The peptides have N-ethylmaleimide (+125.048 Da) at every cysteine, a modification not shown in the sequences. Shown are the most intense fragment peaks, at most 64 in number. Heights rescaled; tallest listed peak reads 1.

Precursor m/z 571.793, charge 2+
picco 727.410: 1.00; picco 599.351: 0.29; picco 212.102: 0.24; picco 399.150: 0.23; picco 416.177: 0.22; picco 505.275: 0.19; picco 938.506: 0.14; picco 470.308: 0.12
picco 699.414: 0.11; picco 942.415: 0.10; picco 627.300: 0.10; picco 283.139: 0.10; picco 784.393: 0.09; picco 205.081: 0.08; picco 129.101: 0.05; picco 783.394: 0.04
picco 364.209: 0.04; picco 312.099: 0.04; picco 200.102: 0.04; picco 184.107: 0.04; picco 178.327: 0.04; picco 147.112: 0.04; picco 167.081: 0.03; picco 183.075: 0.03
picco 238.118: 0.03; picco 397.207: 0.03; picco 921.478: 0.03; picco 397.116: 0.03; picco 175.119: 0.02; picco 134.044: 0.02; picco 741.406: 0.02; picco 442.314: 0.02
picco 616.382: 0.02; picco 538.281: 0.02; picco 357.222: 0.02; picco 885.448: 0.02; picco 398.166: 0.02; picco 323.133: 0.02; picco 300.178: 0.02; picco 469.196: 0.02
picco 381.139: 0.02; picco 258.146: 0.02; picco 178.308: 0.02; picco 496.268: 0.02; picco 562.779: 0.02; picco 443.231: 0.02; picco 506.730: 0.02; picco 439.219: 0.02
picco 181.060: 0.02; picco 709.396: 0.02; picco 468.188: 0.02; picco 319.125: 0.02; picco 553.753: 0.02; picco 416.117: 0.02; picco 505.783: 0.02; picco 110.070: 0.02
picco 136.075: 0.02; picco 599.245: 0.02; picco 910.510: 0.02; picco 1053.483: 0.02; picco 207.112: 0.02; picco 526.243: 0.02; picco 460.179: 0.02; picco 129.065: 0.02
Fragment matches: {"y1": 134.044, "y2": 205.081, "y3": 319.125, "y4": 416.177, "b3": 357.222, "b4": 470.308, "b5": 599.351, "b5²⁺": 300.178, "b6": 727.410, "b6²⁺": 364.209, "b8": 938.506, "b9²⁺": 505.275, "y4-H2O": 398.166, "y4-NH3": 399.150, "b6-H2O": 709.396, "b8-NH3": 921.478, "b9-H2O²⁺": 496.268, "a4": 442.314, "a6": 699.414, "a8": 910.510, "int(PN-CO)": 184.107, "int(PN)": 212.102, "int(PNA)": 283.139}
Candidate peptides:
  RISIEQPNAD: 0.99
Theoretical neutral mass: 1141.5728 Da
Intensity explained: 71%
Cleavages seen: 7 of 9
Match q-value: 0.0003
Precursor neutral mass: 1141.571 Da
Specificity: one end was not made by the enzyme
Residues the ladder does not order: R1-S3

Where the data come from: Species listed for the study: Yarrowia lipolytica and Rhodotorula toruloides. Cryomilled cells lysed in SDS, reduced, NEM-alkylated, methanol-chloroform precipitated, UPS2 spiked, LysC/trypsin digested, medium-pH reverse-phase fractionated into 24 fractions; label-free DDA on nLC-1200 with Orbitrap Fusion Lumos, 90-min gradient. Sample conditions: strain: IFO0880; material: cells; method: label-free data-dependent acquisition, Orbitrap Fusion Lumos. Digestion protease: trypsin. Fragmentation | HCD.